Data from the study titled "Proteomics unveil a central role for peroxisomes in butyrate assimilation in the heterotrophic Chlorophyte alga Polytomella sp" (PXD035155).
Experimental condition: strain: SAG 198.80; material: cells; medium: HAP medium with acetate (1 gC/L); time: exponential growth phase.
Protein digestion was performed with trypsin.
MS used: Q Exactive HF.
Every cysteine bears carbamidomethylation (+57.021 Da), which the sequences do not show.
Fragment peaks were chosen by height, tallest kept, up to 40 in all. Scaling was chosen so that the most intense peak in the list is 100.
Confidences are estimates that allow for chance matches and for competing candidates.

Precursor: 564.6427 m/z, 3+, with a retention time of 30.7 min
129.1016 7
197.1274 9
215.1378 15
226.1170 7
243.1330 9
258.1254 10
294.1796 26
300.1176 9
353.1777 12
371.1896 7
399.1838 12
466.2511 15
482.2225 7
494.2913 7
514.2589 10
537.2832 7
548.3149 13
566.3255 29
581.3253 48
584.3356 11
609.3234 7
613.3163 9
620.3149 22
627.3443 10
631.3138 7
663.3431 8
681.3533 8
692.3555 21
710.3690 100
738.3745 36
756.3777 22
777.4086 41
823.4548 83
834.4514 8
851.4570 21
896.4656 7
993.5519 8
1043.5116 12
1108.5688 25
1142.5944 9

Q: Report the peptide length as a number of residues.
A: Length: 15 residues.

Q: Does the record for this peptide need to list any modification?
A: Yes, this peptide has deamidation on N6.

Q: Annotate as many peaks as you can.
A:
mz,ion
710.3690,y6+
823.4548,y7+
581.3253,y5+
738.3745,b7-H2O+
566.3255,b5-H2O+
294.1796,y2+
1108.5688,y10+
756.3777,b7+
692.3555,y6-H2O+
851.4570,b8-H2O+
215.1378,a2+
584.3356,b5+
243.1330,b2+
197.1274,y3++
681.3533,b6-H2O+
993.5519,y9+
129.1016,y1-H2O+
494.2913,y4+

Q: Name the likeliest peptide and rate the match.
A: {"EINKVN[+0.9840]GIIESTVFK": "99%"}

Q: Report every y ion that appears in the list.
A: y2, y3, y4, y5, y6, y7, y9 and y10.